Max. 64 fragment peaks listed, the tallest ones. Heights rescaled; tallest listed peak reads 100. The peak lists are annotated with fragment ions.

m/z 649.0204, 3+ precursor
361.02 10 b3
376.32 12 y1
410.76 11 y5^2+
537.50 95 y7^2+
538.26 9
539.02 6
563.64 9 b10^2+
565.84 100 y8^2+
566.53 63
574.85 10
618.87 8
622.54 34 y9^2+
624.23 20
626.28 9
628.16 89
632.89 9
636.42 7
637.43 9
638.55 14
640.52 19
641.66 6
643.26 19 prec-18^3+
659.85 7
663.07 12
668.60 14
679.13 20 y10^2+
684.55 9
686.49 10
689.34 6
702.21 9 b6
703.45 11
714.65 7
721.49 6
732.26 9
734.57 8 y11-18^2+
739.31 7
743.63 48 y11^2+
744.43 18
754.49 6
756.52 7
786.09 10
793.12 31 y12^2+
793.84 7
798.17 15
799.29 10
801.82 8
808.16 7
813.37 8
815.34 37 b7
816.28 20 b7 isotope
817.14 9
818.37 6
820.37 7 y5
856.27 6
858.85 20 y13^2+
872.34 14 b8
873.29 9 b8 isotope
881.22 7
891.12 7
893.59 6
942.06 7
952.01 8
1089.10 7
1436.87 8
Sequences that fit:
- NDMVELLGPRPFAEK(tmt) (confident)
Mods: a TMT 6/10/11-plex tag on K15; Calculated mass: 1944.0342 Da; Precursor error: +2.7 ppm; Matched intensity: 49%; Backbone bonds with an ion: 9 of 14; Order not fixed by the main ion series: N1-D2, P9-R10, P11-E14

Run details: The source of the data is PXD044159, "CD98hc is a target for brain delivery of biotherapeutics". The sample was taken from Homo sapiens. Digestion enzyme: trypsin. Acquired on Orbitrap Fusion with CID. Low-resolution MS/MS; allow 0.5 m/z on fragment masses.